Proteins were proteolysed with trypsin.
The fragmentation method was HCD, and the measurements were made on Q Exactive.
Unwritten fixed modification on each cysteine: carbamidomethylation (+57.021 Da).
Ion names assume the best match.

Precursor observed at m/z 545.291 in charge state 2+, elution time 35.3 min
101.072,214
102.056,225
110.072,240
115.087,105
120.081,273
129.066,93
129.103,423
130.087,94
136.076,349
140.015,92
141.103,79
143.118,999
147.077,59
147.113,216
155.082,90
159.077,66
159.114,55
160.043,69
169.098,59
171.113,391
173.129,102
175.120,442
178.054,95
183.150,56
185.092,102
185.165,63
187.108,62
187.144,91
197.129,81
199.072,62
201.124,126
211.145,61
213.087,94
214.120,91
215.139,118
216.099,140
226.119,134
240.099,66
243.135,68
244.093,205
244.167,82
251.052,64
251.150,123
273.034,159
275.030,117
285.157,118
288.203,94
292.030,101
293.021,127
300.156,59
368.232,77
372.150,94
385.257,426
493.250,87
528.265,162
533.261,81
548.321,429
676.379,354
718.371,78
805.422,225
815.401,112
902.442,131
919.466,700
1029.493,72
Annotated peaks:
175.120: y1 +R
288.203: y2 +L
385.257: y3 +P
548.321: y4 +Y
676.379: y5 +Q
805.422: y6 +E
919.466: y7 +N
171.113: b2 +AV
285.157: b3 +N
368.232: y3-NH3
902.442: y7-NH3
143.118: a2
183.150: int PL-CO
211.145: int PL
214.120: int VN
216.099: int NE-CO
244.093: int NE
372.150: int NEQ
101.072: imm(Q)
102.056: imm(E)
136.076: imm(Y)
Putative peptide: AVNEQYPLR
Confidence: secure
Modifications: none; Calculated mass: 1088.5615 Da; Matched intensity: 55%; Bonds covered: 7 of 8; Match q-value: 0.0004; Observed mass: 1088.567 Da; Residues the ladder does not order: A1-V2